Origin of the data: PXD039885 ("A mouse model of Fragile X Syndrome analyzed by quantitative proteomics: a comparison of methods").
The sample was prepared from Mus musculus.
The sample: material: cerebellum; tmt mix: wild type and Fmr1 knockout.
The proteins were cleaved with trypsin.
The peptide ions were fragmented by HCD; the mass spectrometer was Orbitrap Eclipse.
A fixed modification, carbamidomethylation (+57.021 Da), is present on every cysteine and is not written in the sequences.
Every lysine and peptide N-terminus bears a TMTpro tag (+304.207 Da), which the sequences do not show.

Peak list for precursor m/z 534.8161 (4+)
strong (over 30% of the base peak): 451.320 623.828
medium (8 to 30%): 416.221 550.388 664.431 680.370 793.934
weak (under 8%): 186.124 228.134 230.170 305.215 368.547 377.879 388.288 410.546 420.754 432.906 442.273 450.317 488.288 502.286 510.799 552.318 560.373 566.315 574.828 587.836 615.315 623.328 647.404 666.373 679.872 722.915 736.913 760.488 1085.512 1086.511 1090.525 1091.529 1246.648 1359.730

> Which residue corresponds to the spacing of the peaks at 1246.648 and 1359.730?
The gap amounts to 113.082; the matching residue is leucine or isoleucine (L/I) at residue mass 113.084.

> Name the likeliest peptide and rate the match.
  HLREYQDLLNVK	0.99

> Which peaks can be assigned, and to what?
451.320 is y1, 550.388 is y2, 664.431 is y3, 442.273 is b1, 420.754 is b4++, 502.286 is b5++, 566.315 is b6++, 377.879 is b6+++, 1246.648 is b7, 623.828 is b7++, 416.221 is b7+++, 1359.730 is b8, 680.370 is b8++, 736.913 is b9++, 793.934 is b10++, 647.404 is y3-NH3, 760.488 is y4-NH3, 615.315 is b7-NH3++, 228.134 is internal LN, 305.215 is intact tag

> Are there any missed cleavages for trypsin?
1, C-terminal to R3.